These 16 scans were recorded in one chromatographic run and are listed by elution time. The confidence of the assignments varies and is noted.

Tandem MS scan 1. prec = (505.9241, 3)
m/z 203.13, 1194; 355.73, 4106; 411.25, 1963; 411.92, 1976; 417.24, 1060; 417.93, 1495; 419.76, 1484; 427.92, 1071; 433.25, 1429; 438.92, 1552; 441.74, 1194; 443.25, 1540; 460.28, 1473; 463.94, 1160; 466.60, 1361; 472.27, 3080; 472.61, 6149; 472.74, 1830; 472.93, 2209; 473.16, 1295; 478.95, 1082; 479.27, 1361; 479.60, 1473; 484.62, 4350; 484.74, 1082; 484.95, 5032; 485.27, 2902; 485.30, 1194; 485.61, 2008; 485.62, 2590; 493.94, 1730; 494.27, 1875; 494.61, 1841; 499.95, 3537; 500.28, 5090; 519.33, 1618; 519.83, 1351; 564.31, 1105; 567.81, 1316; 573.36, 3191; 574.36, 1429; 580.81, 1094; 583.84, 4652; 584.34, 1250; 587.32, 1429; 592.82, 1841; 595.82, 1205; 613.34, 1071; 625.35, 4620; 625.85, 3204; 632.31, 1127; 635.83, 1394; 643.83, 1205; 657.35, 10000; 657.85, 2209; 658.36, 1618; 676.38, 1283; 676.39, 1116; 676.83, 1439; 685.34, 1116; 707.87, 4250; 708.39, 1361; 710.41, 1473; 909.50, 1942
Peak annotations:
mz,ion
460.28,y5
573.36,y6 +L
710.41,y7 +H
355.73,y7++
419.76,y9++ +GA
909.50,y10 +A
519.33,y11++ +K
583.84,y12++ +E
657.35,y13++ +M(+15.99)
707.87,y14++ +T
203.13,b2 +TT
479.27,b4 +M(+15.99)E
472.27,b9++
592.82,b11++ +LQ
685.34,b14++ +GGA
443.25,y5-NH3
500.28,precursor-H2O+++
574.36,y6 iso1
Putative peptide: TTM(+15.99)EKAGAHLQGGAK (0.99)
Formula: C62H106N20O22S; Intensity explained: 37%; Cleavages seen: 11 of 14; Source protein: Glyceraldehyde-3-phosphate dehydrogenase (GAPDH, P04406); Neutral mass: 1514.750 Da

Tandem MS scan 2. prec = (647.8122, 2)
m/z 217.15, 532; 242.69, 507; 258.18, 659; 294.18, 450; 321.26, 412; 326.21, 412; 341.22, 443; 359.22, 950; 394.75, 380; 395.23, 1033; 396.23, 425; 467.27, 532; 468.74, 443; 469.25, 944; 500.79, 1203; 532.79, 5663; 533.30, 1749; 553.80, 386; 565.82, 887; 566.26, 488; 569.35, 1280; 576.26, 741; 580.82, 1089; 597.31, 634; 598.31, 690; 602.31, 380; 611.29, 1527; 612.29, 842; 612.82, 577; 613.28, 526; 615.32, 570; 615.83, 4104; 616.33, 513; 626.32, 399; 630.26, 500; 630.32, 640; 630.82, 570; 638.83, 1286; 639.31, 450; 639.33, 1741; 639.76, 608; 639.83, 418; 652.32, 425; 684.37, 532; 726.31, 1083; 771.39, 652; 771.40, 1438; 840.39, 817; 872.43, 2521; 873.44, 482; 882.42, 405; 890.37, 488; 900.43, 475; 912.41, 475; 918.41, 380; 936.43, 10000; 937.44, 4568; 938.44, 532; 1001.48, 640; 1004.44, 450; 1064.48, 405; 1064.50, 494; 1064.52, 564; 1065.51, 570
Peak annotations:
mz,ion
294.18,y2 +KM(+15.99)
395.23,y3 +T
611.29,y5 +SE
726.31,y6 +D
936.43,y8 +PI
468.74,y8++
1064.52,y9 +K
532.79,y9++
597.31,y10++ +E
359.22,b3 +TEK
569.35,b5 +PI
684.37,b6 +D
771.40,b7 +S
900.43,b8 +E
1001.48,b9 +T
918.41,y8-H2O
341.22,b3-H2O
882.42,b8-H2O
872.43,a8
638.83,precursor-H2O++
937.44,y8 iso1
Putative peptide: TEKPIDSETKM(+15.99) (0.99)
Formula: C53H91N13O22S; Intensity explained: 54%; Cleavages seen: 8 of 10; Source protein: Excitatory amino acid transporter 1 (SLC1A3, P43003); Neutral mass: 1293.610 Da

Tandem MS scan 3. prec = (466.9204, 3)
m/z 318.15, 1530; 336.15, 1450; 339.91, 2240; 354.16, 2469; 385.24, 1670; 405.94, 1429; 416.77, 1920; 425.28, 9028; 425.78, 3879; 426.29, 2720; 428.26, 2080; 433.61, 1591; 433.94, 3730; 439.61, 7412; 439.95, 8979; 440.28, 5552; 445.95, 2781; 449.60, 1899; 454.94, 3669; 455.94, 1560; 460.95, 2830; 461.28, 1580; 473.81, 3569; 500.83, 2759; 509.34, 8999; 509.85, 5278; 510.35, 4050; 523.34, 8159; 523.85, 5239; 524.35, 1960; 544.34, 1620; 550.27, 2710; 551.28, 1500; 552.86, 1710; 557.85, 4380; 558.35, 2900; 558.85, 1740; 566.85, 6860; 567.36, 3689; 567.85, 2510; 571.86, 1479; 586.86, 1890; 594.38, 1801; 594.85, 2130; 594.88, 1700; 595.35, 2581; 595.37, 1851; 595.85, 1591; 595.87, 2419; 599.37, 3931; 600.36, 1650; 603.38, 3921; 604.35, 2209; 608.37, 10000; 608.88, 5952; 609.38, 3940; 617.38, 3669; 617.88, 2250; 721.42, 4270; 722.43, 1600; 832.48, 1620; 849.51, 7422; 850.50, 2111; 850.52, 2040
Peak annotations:
mz,ion
354.16,y3 +STM(+15.99)
550.27,y5 +PV
599.37,b5
849.51,b7 +IH
473.81,b8++ +P
523.34,b9++ +V
566.85,b10++ +S
617.38,b11++ +T
336.15,y3-H2O
425.28,b7++ or b4-H2O
600.36,b5 iso1
850.50,b7 iso1
Putative peptide: KNLSRIHPVSTM(+15.99) (0.99)
Formula: C59H103N19O18S; Intensity explained: 25%; Cleavages seen: 6 of 11; Source protein: L-lactate dehydrogenase B chain (LDHB, P07195); Neutral mass: 1397.739 Da

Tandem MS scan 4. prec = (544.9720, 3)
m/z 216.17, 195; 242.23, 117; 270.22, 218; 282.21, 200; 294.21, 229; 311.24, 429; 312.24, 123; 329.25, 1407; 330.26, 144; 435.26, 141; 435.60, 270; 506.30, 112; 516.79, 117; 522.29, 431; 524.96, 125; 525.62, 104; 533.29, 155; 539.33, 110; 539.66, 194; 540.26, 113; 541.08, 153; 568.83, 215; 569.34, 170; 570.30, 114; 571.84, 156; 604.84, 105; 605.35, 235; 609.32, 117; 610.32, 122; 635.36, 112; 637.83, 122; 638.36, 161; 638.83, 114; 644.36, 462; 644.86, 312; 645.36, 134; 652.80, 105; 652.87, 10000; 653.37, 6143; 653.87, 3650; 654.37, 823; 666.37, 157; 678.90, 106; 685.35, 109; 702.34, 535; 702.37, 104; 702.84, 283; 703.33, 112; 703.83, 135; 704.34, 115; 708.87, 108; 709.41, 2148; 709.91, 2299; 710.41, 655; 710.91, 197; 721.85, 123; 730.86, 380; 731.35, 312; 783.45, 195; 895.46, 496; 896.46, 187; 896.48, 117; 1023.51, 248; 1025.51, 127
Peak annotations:
mz,ion
522.29,y4
895.46,y8
1023.51,y9 +Q
568.83,y10++ +L
652.87,y12++ +PA
435.60,y12+++
709.41,y13++ +I
329.25,b3 +SKI
311.24,b3-H2O
896.46,y8 iso1
Putative peptide: SKIPALQGSTKSPRY (0.99)
Formula: C72H121N21O22; Intensity explained: 42%; Cleavages seen: 6 of 14; Source protein: Isoform 4 of Microtubule-associated protein 2 (MAP2, P11137-4); Neutral mass: 1631.894 Da

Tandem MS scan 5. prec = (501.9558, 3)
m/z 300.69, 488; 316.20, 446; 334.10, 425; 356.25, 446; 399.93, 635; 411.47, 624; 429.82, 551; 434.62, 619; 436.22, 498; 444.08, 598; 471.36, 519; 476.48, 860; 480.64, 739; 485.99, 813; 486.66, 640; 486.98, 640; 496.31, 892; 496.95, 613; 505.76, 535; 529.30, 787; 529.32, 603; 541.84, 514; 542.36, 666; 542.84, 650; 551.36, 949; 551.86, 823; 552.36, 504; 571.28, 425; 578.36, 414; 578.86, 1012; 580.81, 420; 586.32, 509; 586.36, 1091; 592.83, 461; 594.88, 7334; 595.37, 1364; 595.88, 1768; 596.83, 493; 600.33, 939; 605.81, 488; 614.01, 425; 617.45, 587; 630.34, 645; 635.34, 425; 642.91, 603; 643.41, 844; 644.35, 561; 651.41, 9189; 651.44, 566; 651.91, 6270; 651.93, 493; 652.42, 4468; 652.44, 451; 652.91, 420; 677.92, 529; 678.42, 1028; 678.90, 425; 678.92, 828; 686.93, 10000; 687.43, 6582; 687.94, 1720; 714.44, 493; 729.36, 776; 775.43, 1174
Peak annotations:
mz,ion
617.45,y5
551.36,y9++
594.88,y10++ +S
651.41,y11++ +L
686.93,y12++ +A
316.20,b3 +MAL
600.33,y5-NH3
496.31,precursor-H2O+++
Putative peptide: MALSQDIQKTIKK (0.99)
Formula: C65H118N18O20S; Intensity explained: 36%; Cleavages seen: 5 of 12; Source protein: Caprin-1 (CAPRIN1, Q14444); Neutral mass: 1502.846 Da

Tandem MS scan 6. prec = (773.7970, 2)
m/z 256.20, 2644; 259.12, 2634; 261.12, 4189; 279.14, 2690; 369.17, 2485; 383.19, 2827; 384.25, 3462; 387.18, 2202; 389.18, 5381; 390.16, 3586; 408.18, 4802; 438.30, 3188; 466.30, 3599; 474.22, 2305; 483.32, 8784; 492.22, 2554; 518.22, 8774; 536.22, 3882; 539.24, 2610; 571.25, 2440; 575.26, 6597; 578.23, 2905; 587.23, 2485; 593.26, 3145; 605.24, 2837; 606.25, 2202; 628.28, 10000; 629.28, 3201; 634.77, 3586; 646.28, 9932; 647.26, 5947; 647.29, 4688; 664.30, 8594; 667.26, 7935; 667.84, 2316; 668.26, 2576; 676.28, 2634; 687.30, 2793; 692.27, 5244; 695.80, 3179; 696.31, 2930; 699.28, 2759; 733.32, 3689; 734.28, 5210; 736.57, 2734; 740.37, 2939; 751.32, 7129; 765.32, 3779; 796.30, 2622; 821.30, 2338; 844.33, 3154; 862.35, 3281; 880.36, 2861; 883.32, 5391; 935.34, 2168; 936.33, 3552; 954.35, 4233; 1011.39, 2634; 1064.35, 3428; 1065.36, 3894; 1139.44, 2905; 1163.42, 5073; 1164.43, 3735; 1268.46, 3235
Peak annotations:
mz,ion
279.14,y2 +EM
408.18,y3 +E
536.22,y4 +Q
667.26,y5 +M
796.30,y6 +E
883.32,y7 +S
954.35,y8 +A
492.22,b5
593.26,b6 +T
664.30,b7 +A
751.32,b8 +S
880.36,b9 +E
1011.39,b10 +M
1139.44,b11 +Q
1268.46,b12 +E
259.12,b3-NH3
387.18,b4-H2O
474.22,b5-H2O
575.26,b6-H2O
646.28,b7-H2O
733.32,b8-H2O
862.35,b9-H2O
Putative peptide: SSTESTASEMQEEM (0.99)
Formula: C58H95N15O30S2; Intensity explained: 38%; Cleavages seen: 8 of 13; Source protein: A-kinase anchor protein 12 (AKAP12, Q02952); Neutral mass: 1545.579 Da

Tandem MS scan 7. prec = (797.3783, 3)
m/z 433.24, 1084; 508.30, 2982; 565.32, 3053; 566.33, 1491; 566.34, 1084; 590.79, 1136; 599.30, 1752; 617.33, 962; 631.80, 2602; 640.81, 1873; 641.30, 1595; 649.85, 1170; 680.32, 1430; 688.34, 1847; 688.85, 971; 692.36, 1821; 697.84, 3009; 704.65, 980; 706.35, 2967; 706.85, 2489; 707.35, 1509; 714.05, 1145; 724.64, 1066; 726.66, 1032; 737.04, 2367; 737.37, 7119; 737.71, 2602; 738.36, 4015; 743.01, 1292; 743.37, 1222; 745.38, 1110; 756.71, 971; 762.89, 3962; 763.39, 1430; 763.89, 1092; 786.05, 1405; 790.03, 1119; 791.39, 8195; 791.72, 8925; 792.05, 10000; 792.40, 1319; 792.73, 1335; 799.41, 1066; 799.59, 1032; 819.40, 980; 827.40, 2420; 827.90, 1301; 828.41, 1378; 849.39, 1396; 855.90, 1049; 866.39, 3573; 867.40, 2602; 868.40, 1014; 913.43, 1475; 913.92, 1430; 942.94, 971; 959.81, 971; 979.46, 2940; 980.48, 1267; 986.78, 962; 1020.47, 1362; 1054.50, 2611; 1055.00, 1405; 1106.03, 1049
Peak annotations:
mz,ion
508.30,y4
565.32,y5 +G
680.32,y6 +D
737.37,y7 +G
866.39,y8 +E
979.46,y9 +L
433.24,b7++
599.30,b10++ +CTQ
649.85,b11++ +T
706.35,b12++ +L
762.89,b13++ +L
827.40,b14++ +E
855.90,b15++ +G
913.43,b16++ +D
1054.50,b19++ +GPK
849.39,y8-NH3
791.72,precursor-H2O+++
566.33,y5 iso1
980.48,y9 iso1
Putative peptide: ENENKIHCTQTLLEGDGPKTY (0.99)
Formula: C101H160N28O37S; Intensity explained: 39%; Cleavages seen: 10 of 20; Source protein: Cellular retinoic acid-binding protein 1 (CRABP1, P29762); Neutral mass: 2389.113 Da

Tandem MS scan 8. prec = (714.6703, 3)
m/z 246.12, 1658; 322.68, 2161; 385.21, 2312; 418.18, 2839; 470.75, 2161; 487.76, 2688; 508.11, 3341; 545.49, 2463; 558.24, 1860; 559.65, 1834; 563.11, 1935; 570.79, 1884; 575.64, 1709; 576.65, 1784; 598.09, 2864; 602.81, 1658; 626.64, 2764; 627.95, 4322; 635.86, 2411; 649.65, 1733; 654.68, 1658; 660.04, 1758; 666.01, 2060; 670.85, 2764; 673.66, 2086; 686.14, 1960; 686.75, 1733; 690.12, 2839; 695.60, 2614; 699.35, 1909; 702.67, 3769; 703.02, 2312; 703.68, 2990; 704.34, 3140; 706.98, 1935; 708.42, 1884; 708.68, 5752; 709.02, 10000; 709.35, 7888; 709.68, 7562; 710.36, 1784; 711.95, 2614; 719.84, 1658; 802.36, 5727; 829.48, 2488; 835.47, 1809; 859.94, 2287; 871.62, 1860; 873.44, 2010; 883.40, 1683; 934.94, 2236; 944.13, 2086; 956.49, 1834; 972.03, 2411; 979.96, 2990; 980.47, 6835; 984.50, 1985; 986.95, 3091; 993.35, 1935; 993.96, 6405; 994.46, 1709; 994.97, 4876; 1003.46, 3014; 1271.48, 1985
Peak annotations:
mz,ion
385.21,y3 +QTH
570.79,y9++
246.12,b2 +MN
418.18,b4 +GD
802.36,b7 +RID
558.24,b10++ +SLL
993.96,b17++
670.85,y11++ or b12-H2O++
709.02,precursor-H2O+++
Putative peptide: MNGDRIDSLLENDRQQTH (0.55)
Neutral mass: 2140.989 Da

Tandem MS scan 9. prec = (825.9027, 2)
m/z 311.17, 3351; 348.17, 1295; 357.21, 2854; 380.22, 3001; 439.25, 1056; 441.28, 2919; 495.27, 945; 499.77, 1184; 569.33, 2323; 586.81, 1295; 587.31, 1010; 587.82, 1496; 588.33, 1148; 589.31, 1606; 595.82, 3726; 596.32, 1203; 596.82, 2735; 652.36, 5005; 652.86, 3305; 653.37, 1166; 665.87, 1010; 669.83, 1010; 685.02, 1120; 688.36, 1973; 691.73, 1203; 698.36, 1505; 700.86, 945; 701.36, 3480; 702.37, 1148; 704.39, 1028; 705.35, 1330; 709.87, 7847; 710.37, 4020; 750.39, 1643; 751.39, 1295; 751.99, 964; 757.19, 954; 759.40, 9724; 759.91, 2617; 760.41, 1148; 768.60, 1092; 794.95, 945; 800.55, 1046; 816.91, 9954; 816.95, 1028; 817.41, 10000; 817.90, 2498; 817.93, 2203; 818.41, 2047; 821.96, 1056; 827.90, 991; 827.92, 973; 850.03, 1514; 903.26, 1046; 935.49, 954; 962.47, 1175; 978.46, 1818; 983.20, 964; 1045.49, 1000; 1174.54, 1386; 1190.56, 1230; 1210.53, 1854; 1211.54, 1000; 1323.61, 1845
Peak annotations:
mz,ion
348.17,y3 +DVD
589.31,y5 +QI
688.36,y6 +V
1210.53,y10
1323.61,y11 +I
441.28,b4
569.33,b5 +Q
698.36,b6 +E
1190.56,b10
595.82,b10++
652.36,b11++ +I
709.87,b12++ +D
759.40,b13++ +V
311.17,b3-NH3
1045.49,b9-NH3
935.49,y8-H2O or a8
816.91,precursor-H2O++
1211.54,y10 iso1
Putative peptide: QAQIQEQHVQIDVD (0.98)
Formula: C69H111N21O26; Intensity explained: 43%; Cleavages seen: 10 of 13; Source protein: Vimentin (VIM, P08670); Neutral mass: 1649.791 Da

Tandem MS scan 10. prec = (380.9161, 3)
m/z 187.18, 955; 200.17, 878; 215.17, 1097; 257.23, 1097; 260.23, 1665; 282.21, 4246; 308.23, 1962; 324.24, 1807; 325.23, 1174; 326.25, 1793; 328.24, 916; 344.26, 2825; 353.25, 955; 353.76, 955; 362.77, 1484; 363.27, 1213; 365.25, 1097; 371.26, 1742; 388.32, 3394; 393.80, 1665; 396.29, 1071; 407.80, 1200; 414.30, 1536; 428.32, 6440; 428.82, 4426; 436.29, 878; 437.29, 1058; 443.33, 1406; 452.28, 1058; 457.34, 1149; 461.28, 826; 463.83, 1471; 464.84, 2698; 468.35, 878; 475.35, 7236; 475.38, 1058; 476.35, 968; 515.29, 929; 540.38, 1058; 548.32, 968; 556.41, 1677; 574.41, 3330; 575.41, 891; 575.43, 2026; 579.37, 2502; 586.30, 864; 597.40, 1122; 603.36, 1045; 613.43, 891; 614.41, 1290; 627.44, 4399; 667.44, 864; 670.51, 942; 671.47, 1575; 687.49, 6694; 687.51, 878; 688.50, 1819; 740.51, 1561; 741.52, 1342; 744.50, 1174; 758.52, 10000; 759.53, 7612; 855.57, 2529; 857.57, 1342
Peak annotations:
mz,ion
260.23,y2 +KL
388.32,y3 +K
475.35,y4 +S
574.41,y5 +V
687.49,y6 +L
344.26,y6++
758.52,y7 +A
855.57,y8 +P
428.32,y8++
463.83,y9++ +A
215.17,b2 +TI
457.34,y4-H2O
365.25,b4-H2O
436.29,b5-H2O
187.18,a2
575.41,y5 iso1
Putative peptide: TIAPALVSKKL (0.99)
Formula: C53H97N13O14; Intensity explained: 40%; Cleavages seen: 8 of 10; Source protein: Alpha-enolase (ENO1, P06733); Neutral mass: 1139.726 Da

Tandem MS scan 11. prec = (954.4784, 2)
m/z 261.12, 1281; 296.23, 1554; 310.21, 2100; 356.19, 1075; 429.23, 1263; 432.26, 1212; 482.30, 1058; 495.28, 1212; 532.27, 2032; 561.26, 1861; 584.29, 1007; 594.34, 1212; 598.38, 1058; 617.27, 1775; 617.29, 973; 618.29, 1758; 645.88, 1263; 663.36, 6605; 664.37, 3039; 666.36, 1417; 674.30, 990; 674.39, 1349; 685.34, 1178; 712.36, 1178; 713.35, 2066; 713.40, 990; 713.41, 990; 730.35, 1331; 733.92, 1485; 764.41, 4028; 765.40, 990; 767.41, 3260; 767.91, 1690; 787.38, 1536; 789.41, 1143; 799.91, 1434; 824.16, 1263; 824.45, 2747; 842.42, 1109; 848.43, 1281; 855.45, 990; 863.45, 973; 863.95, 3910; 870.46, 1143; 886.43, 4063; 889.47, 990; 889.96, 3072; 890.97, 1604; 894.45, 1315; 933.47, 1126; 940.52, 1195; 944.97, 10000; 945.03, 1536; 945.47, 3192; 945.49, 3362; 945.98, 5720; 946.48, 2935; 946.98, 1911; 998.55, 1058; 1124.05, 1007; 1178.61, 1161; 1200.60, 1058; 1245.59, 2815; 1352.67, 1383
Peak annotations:
mz,ion
310.21,y2 +KY
664.37,y5 +PQQ(+0.98)
765.40,y6 +T
894.45,y7 +E
561.26,y9++ +VK
1178.61,y10 +G
767.91,y14++
824.45,y15++ +L
889.96,y16++ +M
261.12,b2 +EM
617.27,b6
730.35,b7 +L
787.38,b8 +G
886.43,b9 +V
863.95,b16++
356.19,b3-H2O
712.36,b7-H2O
532.27,a5
944.97,precursor-H2O++
Putative peptide: EMLGEGLGVKETPQQ(+0.98)KY (0.45) or EMLGEGLGVKETPQ(+0.98)QKY (0.35) or EMLGEGLGVKETPQQKY isolated at M+1 (0.10)
Source protein: Dynactin subunit 2 (DCTN2, Q13561); Neutral mass: 1906.942 Da

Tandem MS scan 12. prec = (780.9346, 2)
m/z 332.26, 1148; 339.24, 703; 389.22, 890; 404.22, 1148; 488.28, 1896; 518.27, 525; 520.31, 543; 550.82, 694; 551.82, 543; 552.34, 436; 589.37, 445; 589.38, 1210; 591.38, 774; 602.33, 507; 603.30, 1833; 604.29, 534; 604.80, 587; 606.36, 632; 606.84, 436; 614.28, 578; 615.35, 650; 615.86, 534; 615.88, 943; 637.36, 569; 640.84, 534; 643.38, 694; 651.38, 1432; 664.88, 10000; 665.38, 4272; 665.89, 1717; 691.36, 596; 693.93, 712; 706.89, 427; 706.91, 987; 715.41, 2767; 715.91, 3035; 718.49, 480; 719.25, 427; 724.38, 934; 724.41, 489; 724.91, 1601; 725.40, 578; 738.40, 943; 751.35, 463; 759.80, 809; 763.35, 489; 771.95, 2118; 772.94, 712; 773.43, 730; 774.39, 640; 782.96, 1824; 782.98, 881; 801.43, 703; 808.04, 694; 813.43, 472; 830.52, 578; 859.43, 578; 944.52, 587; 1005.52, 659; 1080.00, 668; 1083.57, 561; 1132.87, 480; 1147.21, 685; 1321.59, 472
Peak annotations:
mz,ion
332.26,y3 +VTL
589.38,y5 +KE
830.52,y7 +LK
651.38,y11++
389.22,b3 +KME
488.28,b4 +V
603.30,b5 +D
664.88,b11++
715.41,b12++ +T
813.43,y7-NH3
1083.57,b9-NH3
944.52,a8
771.95,precursor-H2O++
604.29,b5 iso1
Putative peptide: KMEVDQLKKEVTL (0.98)
Formula: C68H121N17O22S; Intensity explained: 39%; Cleavages seen: 9 of 12; Source protein: Guanine nucleotide-binding protein G(T) subunit gamma-T1 (GNGT1, P63211); Neutral mass: 1559.855 Da

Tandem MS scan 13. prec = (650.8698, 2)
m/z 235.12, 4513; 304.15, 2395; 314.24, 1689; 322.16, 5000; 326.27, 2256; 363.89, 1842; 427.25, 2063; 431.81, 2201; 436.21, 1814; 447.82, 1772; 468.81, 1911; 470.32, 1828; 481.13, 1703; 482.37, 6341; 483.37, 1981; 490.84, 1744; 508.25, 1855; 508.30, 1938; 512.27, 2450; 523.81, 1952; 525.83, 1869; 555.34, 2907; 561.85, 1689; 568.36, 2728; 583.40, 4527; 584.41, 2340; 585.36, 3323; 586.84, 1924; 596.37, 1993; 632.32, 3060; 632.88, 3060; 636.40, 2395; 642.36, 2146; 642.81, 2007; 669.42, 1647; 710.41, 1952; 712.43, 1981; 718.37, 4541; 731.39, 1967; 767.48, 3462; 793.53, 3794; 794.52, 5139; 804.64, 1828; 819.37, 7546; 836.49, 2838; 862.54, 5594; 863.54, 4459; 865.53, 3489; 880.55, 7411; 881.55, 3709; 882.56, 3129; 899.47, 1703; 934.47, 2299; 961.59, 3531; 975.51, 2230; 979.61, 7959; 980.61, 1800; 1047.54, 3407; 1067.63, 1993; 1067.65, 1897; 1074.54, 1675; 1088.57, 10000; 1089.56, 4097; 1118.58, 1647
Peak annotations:
mz,ion
235.12,y2 +SE
322.16,y3 +S
508.30,y5 +SV
718.37,y7 +PI
975.51,y9 +KE
1088.57,y10 +L
326.27,b3 +IVL
583.40,b5 +KE
793.53,b7 +PI
880.55,b8 +S
979.61,b9 +V
304.15,y3-H2O
862.54,b8-H2O
961.59,b9-H2O
555.34,a5
584.41,b5 iso1
881.55,b8 iso1
980.61,b9 iso1
1089.56,y10 iso1
Putative peptide: IVLKEPISVSSE (0.99)
Formula: C58H101N13O20; Intensity explained: 42%; Cleavages seen: 7 of 11; Source protein: Carbonic anhydrase 2 (CA2, P00918); Neutral mass: 1299.725 Da

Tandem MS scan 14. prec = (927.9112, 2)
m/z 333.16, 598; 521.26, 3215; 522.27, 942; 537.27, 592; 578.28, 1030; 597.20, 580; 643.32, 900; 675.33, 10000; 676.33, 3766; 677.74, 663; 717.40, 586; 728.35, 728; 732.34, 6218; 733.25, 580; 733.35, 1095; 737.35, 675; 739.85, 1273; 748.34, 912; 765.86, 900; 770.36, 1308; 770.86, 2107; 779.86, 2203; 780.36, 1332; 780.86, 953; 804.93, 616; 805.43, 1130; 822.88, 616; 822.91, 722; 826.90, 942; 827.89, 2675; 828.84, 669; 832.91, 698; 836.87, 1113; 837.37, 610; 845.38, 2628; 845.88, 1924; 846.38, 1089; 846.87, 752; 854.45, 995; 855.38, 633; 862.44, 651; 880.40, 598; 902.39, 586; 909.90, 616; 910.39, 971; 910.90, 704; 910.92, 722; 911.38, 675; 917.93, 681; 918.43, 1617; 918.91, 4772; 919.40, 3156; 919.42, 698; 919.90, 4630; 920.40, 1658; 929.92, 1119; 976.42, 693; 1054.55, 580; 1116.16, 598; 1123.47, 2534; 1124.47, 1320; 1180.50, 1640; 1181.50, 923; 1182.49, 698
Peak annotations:
mz,ion
521.26,y5
578.28,y6 +G
675.33,y7 +P
732.34,y8 +G
739.85,y16++
748.34,b8
805.43,b9 +G
862.44,b10 +G
1123.47,b12 +NF
1180.50,b13 +G
845.38,b10-NH3
918.91,precursor-H2O++
522.27,y5 iso1
676.33,y7 iso1
733.25,y8 iso1
1124.47,b12 iso1
1181.50,b13 iso1
Putative peptide: GFGDSR(+14.02)GGGGNFGPGPGSNF (0.75)
Neutral mass: 1853.808 Da

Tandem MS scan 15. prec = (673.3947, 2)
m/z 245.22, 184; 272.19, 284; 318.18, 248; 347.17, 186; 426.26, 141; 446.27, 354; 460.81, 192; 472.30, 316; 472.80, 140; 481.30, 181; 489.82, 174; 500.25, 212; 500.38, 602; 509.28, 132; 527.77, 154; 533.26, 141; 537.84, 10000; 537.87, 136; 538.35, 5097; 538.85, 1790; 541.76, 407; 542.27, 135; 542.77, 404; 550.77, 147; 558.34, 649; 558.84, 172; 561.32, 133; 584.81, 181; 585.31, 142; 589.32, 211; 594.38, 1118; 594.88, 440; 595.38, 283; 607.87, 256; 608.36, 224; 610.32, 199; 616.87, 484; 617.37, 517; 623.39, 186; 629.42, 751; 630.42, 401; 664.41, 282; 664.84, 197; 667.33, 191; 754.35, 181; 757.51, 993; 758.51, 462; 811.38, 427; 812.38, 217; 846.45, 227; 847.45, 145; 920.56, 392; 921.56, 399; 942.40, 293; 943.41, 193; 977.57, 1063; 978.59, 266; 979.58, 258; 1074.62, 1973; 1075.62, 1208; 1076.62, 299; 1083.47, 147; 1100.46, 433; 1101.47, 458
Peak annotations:
mz,ion
500.38,y4
629.42,y5 +E
757.51,y6 +K
920.56,y7 +Y
977.57,y8 +G
1074.62,y9 +P
537.84,y9++
594.38,y10++ +L
272.19,b3 +TGL
589.32,b6 +PGY
846.45,b8 +KE
942.40,b9-NH3
664.41,precursor-H2O++
630.42,y5 iso1
758.51,y6 iso1
847.45,b8 iso1
943.41,b9-NH3 iso1
978.59,y8 iso1
1075.62,y9 iso1
Putative peptide: TGLPGYKEIRVL (0.99)
Formula: C62H104N16O17; Intensity explained: 54%; Cleavages seen: 7 of 11; Source protein: Interphotoreceptor matrix proteoglycan 2 (IMPG2, Q9BZV3); Neutral mass: 1344.775 Da

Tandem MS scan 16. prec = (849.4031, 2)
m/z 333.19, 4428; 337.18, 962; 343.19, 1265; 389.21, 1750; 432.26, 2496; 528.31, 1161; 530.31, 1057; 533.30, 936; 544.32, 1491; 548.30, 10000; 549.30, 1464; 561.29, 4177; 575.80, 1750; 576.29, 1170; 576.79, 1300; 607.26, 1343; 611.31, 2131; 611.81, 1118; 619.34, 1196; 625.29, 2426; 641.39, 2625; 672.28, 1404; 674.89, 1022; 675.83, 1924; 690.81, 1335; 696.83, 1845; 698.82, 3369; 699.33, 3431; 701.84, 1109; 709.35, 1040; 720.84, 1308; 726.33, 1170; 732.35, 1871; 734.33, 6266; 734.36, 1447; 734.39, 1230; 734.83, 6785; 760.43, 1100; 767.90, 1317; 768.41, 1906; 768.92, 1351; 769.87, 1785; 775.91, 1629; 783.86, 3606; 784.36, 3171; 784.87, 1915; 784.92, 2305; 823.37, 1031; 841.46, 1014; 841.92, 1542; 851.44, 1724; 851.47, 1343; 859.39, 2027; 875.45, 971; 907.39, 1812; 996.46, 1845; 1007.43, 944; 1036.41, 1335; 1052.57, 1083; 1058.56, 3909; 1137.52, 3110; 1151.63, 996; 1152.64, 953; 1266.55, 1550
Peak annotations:
mz,ion
760.43,y7
875.45,y8 +D
1137.52,y10 +FD
1266.55,y11 +E
333.19,b3 +AFN
432.26,b4 +V
561.29,b5 +E
823.37,b7 +FD
698.82,b12++
734.33,b13++ +A
783.86,b14++ +V
528.31,y5-NH3
544.32,b5-NH3
1007.43,b9-H2O
533.30,a5
Putative peptide: AFNVEFDDSQDKAVL (0.99)
Formula: C75H112N18O27; Intensity explained: 28%; Cleavages seen: 8 of 14; Source protein: Carbonic anhydrase 2 (CA2, P00918); Neutral mass: 1696.792 Da

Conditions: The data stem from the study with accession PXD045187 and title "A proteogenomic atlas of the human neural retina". The sample was taken from Homo sapiens. Recorded for this sample: material: neural retina; clinical group: healthy (no visual impairment). Cleaved with chymotrypsin. MS/MS acquired on timsTOF Pro 2. MS2 resolution: low (0.5 m/z tolerance).